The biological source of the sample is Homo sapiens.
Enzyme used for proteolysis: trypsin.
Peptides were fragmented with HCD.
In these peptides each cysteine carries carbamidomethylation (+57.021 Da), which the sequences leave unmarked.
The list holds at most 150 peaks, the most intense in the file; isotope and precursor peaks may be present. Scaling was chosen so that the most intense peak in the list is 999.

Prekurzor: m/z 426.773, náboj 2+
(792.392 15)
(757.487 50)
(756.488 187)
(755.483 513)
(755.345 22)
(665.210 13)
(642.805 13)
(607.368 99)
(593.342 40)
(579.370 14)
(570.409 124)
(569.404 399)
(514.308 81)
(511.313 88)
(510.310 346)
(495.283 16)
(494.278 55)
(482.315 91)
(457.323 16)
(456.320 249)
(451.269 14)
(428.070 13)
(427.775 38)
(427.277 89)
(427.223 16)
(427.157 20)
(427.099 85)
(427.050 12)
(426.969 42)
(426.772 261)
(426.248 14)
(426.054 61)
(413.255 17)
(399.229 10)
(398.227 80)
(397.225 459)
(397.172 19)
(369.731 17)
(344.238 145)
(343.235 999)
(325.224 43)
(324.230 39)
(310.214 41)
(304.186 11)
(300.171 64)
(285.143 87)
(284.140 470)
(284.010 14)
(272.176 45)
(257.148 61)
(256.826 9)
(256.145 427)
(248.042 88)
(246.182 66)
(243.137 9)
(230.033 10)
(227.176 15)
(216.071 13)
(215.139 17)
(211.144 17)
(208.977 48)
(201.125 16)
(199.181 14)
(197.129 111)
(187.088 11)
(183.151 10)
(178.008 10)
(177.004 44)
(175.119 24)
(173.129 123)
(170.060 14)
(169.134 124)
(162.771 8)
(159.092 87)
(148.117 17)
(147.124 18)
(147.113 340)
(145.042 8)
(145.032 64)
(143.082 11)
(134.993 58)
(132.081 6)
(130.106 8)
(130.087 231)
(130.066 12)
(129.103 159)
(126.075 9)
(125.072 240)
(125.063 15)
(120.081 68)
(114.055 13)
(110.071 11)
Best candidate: PWLLPVK - near certain, 99%
Modified residues: none
Chemical formula: C44H69N9O8
Calculated monoisotopic mass: 851.5269 Da
Matched intensity: 80%
Protein match: Arrestin domain-containing protein 3 (ARRDC3, Q96B67)
Species: Homo sapiens
Observed mass: 851.531 Da
Residues the ladder does not order: none
Identified fragments: 129.103 [y1-18], 130.087 [y1-17], 130.106 [y1-18 isotope], 147.113 [y1], 148.117 [y1 isotope], 159.092 [immonium W], 169.134 [internal PV-28], 183.151 [internal LP-28], 197.129 [internal PV], 199.181 [internal LL-28], 211.144 [internal LP], 227.176 [internal LL], 246.182 [y2], 256.145 [a2], 257.148 [a2 isotope], 272.176 [internal WL-28], 284.140 [b2], 285.143 [b2 isotope], 300.171 [internal WL], 310.214 [internal LPV], 324.230 [internal LLP], 325.224 [y3-18], 343.235 [y3], 344.238 [y3 isotope], 369.731 [y6-17^2], 397.225 [b3], 398.227 [b3 isotope], 399.229 [b3 2nd isotope], 413.255 [internal WLL], 426.772 [precursor^2], 456.320 [y4], 457.323 [y4 isotope], 482.315 [a4], 510.310 [b4], 511.313 [b4 isotope], 569.404 [y5], 570.409 [y5 isotope], 579.370 [a5], 607.368 [b5], 755.483 [y6], 756.488 [y6 isotope], 757.487 [y6 2nd isotope]